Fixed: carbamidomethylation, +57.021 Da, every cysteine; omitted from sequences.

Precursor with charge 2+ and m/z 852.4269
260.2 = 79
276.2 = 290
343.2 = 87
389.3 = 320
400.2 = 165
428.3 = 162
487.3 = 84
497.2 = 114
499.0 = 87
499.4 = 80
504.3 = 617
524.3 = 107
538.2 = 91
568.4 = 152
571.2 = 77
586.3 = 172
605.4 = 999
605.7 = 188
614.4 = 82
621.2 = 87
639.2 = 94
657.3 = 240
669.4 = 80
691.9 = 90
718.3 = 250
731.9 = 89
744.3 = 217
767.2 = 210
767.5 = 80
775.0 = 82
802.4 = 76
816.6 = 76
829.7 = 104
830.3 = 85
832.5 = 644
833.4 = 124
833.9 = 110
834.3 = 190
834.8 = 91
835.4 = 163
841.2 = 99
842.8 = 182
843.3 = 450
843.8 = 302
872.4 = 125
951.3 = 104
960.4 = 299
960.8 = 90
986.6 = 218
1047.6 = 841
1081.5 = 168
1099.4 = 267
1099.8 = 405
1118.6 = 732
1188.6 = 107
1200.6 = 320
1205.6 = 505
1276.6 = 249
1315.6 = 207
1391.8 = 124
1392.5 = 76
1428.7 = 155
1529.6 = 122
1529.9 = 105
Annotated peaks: y(2) (276.2), y(3) (389.3), y(4) (504.3), y(5) (605.4), y(6) (718.3), y(7) (832.5), y(8) (960.4), y(9) (1047.6), y(9)++ (524.3), y(10) (1118.6), y(11) (1205.6), y(12) (1276.6), y(13) (1391.8), y(14)++ (731.9), y(15)++ (767.5), b(5) (428.3), b(6) (499.4), b(7) (586.3), b(8) (657.3), b(9) (744.3), b(10) (872.4), b(11) (986.6), b(13) (1200.6), b(14) (1315.6), b(15) (1428.7), b(16) (1529.6), y(4)-NH3 (487.3), y(11)-NH3 (1188.6), b(7)-H2O (568.4), b(12)-H2O (1081.5), a(5) (400.2), b(8)-H2O or y(12)++ (639.2), parent-H2O++ (843.3), y(7) M+1 (833.4)
Putative peptide: AVAADASASQNITDITR - 99%
PTMs: none
Calculated mass: 1702.8486 Da
Error: -5.5 ppm
Intensity explained: 71%
Cleavages seen: 15 of 16
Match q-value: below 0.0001
Protein match: Uncharacterized protein (AB1Y20_008135, A0AB34IW05)
Location: 36-52
Organism: Prymnesium parvum
Neutral mass: 1702.839 Da
Order not shown by the fragments: A1-V2

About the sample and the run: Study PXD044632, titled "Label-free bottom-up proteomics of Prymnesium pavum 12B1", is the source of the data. Taxon: Prymnesium parvum. Conditions of this sample: strain: 12B1; material: lyophilized cell pellet; extract: tryptic peptides (urea/SDS lysate). Protease for the digest: trypsin. Mass spectrometer: Orbitrap Fusion. Fragmentation method: CID. Expect fragment mass errors of up to 0.5 m/z.